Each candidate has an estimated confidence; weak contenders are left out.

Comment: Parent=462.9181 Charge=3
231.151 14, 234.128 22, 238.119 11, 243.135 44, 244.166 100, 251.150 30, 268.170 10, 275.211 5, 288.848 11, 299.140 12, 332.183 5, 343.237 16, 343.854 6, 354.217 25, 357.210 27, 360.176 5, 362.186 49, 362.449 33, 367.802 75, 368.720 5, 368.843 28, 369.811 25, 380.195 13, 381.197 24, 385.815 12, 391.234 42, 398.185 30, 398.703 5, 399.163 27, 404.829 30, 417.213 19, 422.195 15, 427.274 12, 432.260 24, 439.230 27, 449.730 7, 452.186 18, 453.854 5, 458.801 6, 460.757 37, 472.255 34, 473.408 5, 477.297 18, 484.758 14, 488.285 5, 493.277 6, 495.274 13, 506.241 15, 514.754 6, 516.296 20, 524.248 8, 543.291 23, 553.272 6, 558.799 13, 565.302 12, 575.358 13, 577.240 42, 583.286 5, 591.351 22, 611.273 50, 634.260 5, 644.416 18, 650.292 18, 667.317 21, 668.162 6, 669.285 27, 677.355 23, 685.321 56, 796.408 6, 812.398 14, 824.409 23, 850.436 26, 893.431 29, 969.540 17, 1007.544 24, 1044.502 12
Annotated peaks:
- 244.166: y2
- 251.150: b2
- 362.186: b3-H2O
- 380.195: b3
- 391.234: y3
- 398.703: b8^2
- 432.260: y8^2
- 439.230: b9-H2O^2
- 460.757: y9^2
- 495.274: y10-H2O^2
- 506.241: b5-H2O
- 524.248: b5
- 583.286: a6
- 591.351: y5
- 611.273: b6
- 650.292: b7-H2O
- 796.408: b8
- 1007.544: y10
Suggested sequence: HLESGSGKVTFPK (firm)
Calculated mass: 1385.7303 Da; Backbone bonds with an ion: 8 of 12

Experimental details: The origin of the sample is Ovis aries. The protease here was trypsin. Tandem mass spectra were obtained on timsTOF Pro.